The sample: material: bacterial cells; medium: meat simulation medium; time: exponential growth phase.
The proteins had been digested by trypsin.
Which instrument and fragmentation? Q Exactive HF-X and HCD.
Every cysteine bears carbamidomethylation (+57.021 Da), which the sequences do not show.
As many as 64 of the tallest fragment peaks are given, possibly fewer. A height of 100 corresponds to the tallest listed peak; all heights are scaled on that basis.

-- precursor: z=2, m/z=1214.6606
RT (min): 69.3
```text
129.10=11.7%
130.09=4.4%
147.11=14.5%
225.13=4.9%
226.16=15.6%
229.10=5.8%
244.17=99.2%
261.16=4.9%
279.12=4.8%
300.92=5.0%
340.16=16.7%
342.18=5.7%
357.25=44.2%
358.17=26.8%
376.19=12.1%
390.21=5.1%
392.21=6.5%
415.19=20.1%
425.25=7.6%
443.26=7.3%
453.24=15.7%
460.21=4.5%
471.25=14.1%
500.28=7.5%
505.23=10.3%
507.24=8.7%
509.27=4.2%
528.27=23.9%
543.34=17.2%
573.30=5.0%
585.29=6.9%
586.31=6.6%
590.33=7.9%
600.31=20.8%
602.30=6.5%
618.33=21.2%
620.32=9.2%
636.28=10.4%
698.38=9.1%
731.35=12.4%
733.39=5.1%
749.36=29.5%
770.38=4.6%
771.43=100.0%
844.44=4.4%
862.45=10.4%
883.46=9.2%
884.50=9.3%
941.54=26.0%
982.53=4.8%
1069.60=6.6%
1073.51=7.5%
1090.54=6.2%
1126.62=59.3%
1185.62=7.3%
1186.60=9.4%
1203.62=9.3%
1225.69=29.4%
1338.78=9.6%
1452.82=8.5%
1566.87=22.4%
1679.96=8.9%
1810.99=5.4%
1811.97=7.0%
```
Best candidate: ELDLFMINNLVGQGLPMWLPK (confidence 0.99)
PTMs: none
Theoretical neutral mass: 2427.2694 Da
Matched intensity: 85%
Bonds covered: 16 of 20
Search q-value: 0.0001
Protein: Threonine--tRNA ligase (thrS, A0A2X0S0J4)
Position in protein: 246-266
Organism: Brochothrix thermosphacta
Ion assignments:
* 129.10 = y1-H2O
* 130.09 = y1-NH3
* 147.11 = y1
* 225.13 = b2-H2O
* 226.16 = y2-H2O
* 244.17 = y2
* 261.16 = int LF
* 279.12 = int FM
* 340.16 = b3-H2O
* 342.18 = int INN
* 357.25 = y3
* 358.17 = b3
* 376.19 = int DLF
* 392.21 = int LFM
* 415.19 = int PMW
* 443.26 = a4
* 453.24 = b4-H2O
* 471.25 = b4
* 507.24 = int DLFM
* 528.27 = int LPMW
* 543.34 = y4
* 590.33 = a5
* 600.31 = b5-H2O
* 618.33 = b5
* 731.35 = b6-H2O
* 749.36 = b6
* 771.43 = y6
* 844.44 = b7-H2O
* 862.45 = b7
* 941.54 = y8
* 1069.60 = y9
* 1073.51 = b9-NH3
* 1090.54 = b9
* 1126.62 = y10
* 1185.62 = b10-H2O
* 1186.60 = b10-NH3
* 1203.62 = b10
* 1225.69 = y11
* 1338.78 = y12
* 1452.82 = y13
* 1566.87 = y14
* 1679.96 = y15
* 1810.99 = y16